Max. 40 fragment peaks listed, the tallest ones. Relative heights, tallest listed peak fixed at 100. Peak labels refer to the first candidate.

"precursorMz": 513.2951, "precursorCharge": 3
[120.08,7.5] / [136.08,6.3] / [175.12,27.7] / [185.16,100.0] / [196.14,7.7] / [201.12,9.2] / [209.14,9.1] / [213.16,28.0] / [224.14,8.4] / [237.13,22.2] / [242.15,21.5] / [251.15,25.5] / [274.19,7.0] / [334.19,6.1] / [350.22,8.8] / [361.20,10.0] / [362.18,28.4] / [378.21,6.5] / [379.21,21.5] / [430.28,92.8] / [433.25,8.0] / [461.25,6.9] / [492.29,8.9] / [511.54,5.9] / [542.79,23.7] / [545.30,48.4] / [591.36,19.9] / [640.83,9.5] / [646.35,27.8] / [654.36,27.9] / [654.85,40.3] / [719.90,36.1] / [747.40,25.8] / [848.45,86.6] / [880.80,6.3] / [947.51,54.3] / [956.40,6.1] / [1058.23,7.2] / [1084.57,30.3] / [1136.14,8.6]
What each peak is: 175.12 is y1 +R | 274.19 is y2 +V | 430.28 is y4 +GV | 545.30 is y5 +D | 646.35 is y6 +T | 747.40 is y7 +T | 848.45 is y8 +T | 947.51 is y9 +V | 1084.57 is y10 +H | 542.79 is y10^2 | 719.90 is y13^2 +LQI | 213.16 is b2 +VL | 591.36 is b5 +QIH | 654.36 is y12-H2O^2 | 654.85 is y12-NH3^2 | 185.16 is a2 | 201.12 is internal VT | 209.14 is internal HV-CO | 237.13 is internal HV | 242.15 is internal LQ | 251.15 is internal IH | 350.22 is internal IHV | 379.21 is internal QIH | 492.29 is internal LQIH
Rank 1: VLQIHVTTTDGVVR, probability 0.99
Modified residues: none
Molecular formula: C67H116N20O21
Calculated mass: 1536.8624 Da
Precursor error: +0.7 ppm
Share of listed intensity explained: 85%
Order taken from the database: Q3-I4, G11-V12

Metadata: Material from Candidatus Thiodictyon syntrophicum str. Cad16 was analysed. Experimental condition: strain: Cad16T; genome: GCA_002813775.1; material: cells from in situ dialysis bag culture; medium: autotrophic Pfennig's medium II; setting: Lake Cadagno chemocline, in situ. Peptides were produced with trypsin as the protease. Instrument used: Q Exactive. Fragmentation used: HCD.